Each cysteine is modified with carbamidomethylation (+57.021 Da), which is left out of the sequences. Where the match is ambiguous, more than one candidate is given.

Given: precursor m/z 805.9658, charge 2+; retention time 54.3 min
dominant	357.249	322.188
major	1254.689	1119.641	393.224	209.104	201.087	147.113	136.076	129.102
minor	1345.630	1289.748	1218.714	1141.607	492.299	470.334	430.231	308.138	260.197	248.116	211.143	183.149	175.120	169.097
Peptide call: IAHAVSAGGYTLIPLK
Confidence: good
Modified residues: none
Chemical formula: C75H123N19O20
Theoretical neutral mass: 1609.9192 Da
Precursor error: -1.3 ppm
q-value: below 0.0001
Protein match: SsrA-binding protein SmpB (smpB, A0ACD4B9S3)
Protein positions: 95-110
Fragment matches: y3 357.249, b3 322.188, b4 393.224, y1 147.113, AH internal 209.104, y11 1119.641, y1-H2O 129.102, imm(Y) 136.076, b13 1254.689, b5 492.299, y13 1289.748, y12 1218.714, IP-CO internal 183.149, IP internal 211.143, y4 470.334, y2 260.197, b12 1141.607

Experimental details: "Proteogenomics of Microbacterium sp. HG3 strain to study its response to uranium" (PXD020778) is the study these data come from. Taxon: Microbacterium sp. The sample: strain: HG3. The proteins were cleaved with trypsin. Acquisition was done on Q Exactive HF.